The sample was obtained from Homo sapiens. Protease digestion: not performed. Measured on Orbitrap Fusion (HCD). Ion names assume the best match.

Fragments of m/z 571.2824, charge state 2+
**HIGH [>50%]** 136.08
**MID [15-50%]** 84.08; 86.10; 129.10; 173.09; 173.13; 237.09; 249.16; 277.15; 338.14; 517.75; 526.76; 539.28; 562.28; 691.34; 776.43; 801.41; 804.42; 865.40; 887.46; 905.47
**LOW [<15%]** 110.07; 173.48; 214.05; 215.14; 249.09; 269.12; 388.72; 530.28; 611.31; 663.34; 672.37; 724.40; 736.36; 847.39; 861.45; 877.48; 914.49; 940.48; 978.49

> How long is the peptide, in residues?
9 residues long.

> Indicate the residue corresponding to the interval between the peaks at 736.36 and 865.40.
Here the gap is 129.04, a match for glutamate (E) with its residue mass of 129.04.

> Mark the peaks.
237.09 y(2) | 338.14 y(3) | 736.36 y(6) | 865.40 y(7) | 978.49 y(8) | 277.15 b(2) | 691.34 b(5) | 804.42 b(6) | 905.47 b(7) | 526.76 b(8)²⁺ | 173.09 y(2)-CH4SO | 672.37 y(6)-CH4SO | 801.41 y(7)-CH4SO | 847.39 y(7)-H2O | 914.49 y(8)-CH4SO | 887.46 b(7)-H2O | 517.75 b(8)-H2O²⁺ | 249.16 a(2) | 663.34 a(5) | 776.43 a(6) | 877.48 a(7) | 539.28 prec-CH4SO²⁺ | 562.28 prec-H2O²⁺ | 215.14 internal-LT | 249.09 internal-TM[+15.9949] | 86.10 L/I immonium | 136.08 Y immonium

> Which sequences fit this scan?
  YLERELTM[+15.9949]A (99%)

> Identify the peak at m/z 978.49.
The peak at m/z 978.49 comes from y(8), that is, the last 8 residues (LERELTMA), charge 1+.

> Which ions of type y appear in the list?
y2, y3, y6, y7 and y8.

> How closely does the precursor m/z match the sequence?
theoretical_mz=571.2815; error=+1.5 ppm.

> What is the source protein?
5'-3' exoribonuclease 2 (XRN2, Q9H0D6), residues 312 to 320.